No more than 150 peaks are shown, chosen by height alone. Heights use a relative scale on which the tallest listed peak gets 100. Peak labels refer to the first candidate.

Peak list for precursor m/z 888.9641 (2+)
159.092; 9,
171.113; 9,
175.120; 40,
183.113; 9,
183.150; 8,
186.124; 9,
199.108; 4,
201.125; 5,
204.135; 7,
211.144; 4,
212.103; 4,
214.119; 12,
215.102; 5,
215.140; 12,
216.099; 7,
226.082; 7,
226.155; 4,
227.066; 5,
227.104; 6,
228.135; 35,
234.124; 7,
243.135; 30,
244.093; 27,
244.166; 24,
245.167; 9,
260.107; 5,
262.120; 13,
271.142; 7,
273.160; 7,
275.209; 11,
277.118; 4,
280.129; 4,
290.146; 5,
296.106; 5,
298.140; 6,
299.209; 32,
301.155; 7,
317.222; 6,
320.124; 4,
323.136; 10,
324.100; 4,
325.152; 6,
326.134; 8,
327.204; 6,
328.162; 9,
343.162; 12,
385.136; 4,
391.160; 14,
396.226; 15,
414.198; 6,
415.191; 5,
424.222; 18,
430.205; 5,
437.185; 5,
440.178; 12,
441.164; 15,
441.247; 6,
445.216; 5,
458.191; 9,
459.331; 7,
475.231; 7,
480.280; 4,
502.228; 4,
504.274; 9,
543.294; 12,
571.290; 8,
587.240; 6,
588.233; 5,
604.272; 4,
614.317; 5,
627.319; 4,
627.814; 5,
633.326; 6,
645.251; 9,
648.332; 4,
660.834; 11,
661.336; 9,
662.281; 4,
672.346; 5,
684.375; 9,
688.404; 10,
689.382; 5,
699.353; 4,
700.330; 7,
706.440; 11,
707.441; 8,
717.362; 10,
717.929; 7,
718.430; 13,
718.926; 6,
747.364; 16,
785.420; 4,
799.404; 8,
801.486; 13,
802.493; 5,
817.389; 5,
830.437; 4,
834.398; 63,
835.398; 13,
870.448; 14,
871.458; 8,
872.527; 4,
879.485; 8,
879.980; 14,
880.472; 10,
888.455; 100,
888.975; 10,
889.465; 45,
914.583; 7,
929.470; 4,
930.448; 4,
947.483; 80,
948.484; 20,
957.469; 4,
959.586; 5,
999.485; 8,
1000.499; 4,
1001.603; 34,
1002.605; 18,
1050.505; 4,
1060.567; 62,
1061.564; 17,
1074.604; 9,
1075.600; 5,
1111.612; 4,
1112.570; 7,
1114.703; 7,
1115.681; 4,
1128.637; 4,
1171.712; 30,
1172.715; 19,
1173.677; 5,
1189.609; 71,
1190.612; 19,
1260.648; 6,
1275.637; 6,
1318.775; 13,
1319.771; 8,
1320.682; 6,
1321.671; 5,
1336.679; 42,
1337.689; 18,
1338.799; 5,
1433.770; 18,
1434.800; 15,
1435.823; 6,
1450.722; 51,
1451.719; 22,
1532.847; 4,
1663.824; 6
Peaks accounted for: b2+ = 171.113; y1+ = 175.120; int. LS-H2O = 183.113; int. VN-CO = 186.124; int. LS = 201.125; int. VN = 214.119; int. TL = 215.140; int. NE-CO = 216.099; int. NE-H2O = 226.082; b3+ = 228.135; int. NF-CO = 234.124; int. EI = 243.135; int. NE = 244.093; int. NF = 262.120; int. GVN = 271.142; int. FE = 277.118; y2+ = 290.146; a4+ = 299.209; b4+ = 327.204; int. GGVN = 328.162; int. NFE = 391.160; b5-NH3+ = 424.222; b5+ = 441.247; y4+ = 504.274; b6-NH3+ = 571.290; y5+ = 633.326; b7-H2O+ = 699.353; b7-NH3+ = 700.330; b7+ = 717.362; y6+ = 747.364; b8+ = 830.437; y7+ = 834.398; y7+ M+1 = 835.398; y8-H2O+ = 929.470; y8-NH3+ = 930.448; y8+ = 947.483; y8+ M+1 = 948.484; y9+ = 1060.567; y9+ M+1 = 1061.564; y10+ = 1189.609; y10+ M+1 = 1190.612; y11+ = 1336.679; y11+ M+1 = 1337.689; y12+ = 1450.722; y12+ M+1 = 1451.719; y15+ = 1663.824
Possible peptides: {"IGGVNFEILSNETLDR": "secure"}
Chemical formula: C77H125N21O27 | Error: +4.7 ppm | Intensity explained: 48% | Cleavages seen: 14 of 15 | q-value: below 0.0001 | Neutral mass: 1775.914 Da | Stretches of unproven order: T13-L14

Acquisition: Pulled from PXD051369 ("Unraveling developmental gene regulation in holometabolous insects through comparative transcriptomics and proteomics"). The sample comes from Bombyx mori. The sample: material: whole animal; time: pupa, day 3 post-pupation; stage: pupa. The peptides come from proteins digested with trypsin. Precursors were fragmented using HCD; instrument: Orbitrap Exploris 480.